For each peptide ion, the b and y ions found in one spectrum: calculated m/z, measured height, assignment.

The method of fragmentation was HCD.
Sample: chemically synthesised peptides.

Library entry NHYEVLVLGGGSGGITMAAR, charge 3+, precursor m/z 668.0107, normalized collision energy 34
175.119 | 25 y1
246.156 | 6 y2
252.109 | 21 b2
317.193 | 11 y3
322.145 | 1 b5^2
378.687 | 6 b6^2
415.172 | 13 b3
428.222 | 8 b7^2
448.234 | 15 y4
484.764 | 3 b8^2
513.274 | 2 b9^2
544.215 | 25 b4
549.281 | 64 y5
570.296 | 1 b11^2
574.298 | 1 y13^2
642.323 | 3 b13^2
643.283 | 71 b5
662.365 | 13 y6
670.833 | 2 b14^2
719.387 | 30 y7
756.367 | 100 b6
776.408 | 57 y8
855.436 | 73 b7
863.440 | 26 y9
920.462 | 24 y10
968.520 | 10 b8
977.483 | 34 y11
1025.542 | 4 b9
1034.505 | 91 y12
1082.563 | 2 b10
1139.584 | 3 b11
1147.589 | 18 y13
1340.659 | 2 b14

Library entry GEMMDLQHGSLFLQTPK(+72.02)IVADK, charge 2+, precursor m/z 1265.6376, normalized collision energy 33
147.113 | 39 y1
262.140 | 56 y2
318.112 | 20 b3
333.177 | 79 y3
432.245 | 100 y4
545.329 | 41 y5
842.498 | 73 y7
999.402 | 18 b9

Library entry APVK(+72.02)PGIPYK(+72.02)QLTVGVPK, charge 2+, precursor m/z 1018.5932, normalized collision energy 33
147.113 | 14 y1
169.097 | 32 b2
244.166 | 75 y2
268.166 | 36 b3
400.255 | 11 y4
468.282 | 100 b4
499.324 | 4 y5
598.340 | 5 b10^2
600.372 | 8 y6
622.356 | 5 b6
651.377 | 14 y11^2
713.456 | 7 y7
735.440 | 47 b7
784.956 | 6 y14^2
841.514 | 5 y8
995.556 | 6 b9
1041.630 | 6 y9
1195.672 | 7 b10
1301.746 | 77 y11
1436.815 | 5 b12
1471.852 | 6 y13
1568.905 | 83 y14

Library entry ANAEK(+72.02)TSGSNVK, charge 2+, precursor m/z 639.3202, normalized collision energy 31
147.113 | 23 y1
186.087 | 91 b2
246.181 | 8 y2
257.124 | 46 b3
360.224 | 10 y3
386.167 | 15 b4
446.740 | 14 y8^2
447.256 | 13 y4
504.278 | 23 y5
546.780 | 4 y10^2
586.283 | 7 b5
591.310 | 53 y6
603.802 | 3 y11^2
687.331 | 2 b6
692.357 | 100 y7
774.363 | 1 b7
831.384 | 1 b8
892.473 | 66 y8
918.416 | 1 b9
1021.516 | 35 y9
1032.459 | 1 b10
1092.553 | 31 y10
1131.528 | 1 b11
1206.596 | 1 y11

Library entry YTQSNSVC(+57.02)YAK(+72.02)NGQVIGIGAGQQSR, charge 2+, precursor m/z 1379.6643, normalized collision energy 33
175.119 | 14 y1
262.151 | 6 y2
390.210 | 6 y3
575.290 | 27 y5
646.327 | 11 y6
703.348 | 74 y7
816.432 | 16 y8
873.454 | 100 y9
986.538 | 50 y10
1085.606 | 21 y11
1213.665 | 7 y12
1270.686 | 33 y13
1384.729 | 34 y14
1584.845 | 18 y15
1655.882 | 20 y16
1818.946 | 7 y17

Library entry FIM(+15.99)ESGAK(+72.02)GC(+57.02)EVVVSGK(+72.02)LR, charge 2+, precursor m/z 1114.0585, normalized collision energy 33
175.119 | 39 y1
261.160 | 17 b2
288.203 | 9 y2
408.195 | 32 b3
488.319 | 11 y3
537.238 | 14 b4
545.341 | 22 y4
624.270 | 5 b5
632.373 | 100 y5
731.441 | 52 y6
752.328 | 6 b7
830.509 | 39 y7
929.578 | 20 y8
952.444 | 9 b8
1058.620 | 21 y9
1275.673 | 19 y11
1603.847 | 10 y14

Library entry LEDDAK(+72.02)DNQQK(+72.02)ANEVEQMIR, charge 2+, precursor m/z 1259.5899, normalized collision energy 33
175.119 | 40 y1
547.302 | 46 y4
676.345 | 40 y5
775.413 | 27 y6
1018.499 | 64 y8
1089.536 | 100 y9
1289.652 | 92 y10
1417.710 | 49 y11
1659.812 | 36 y13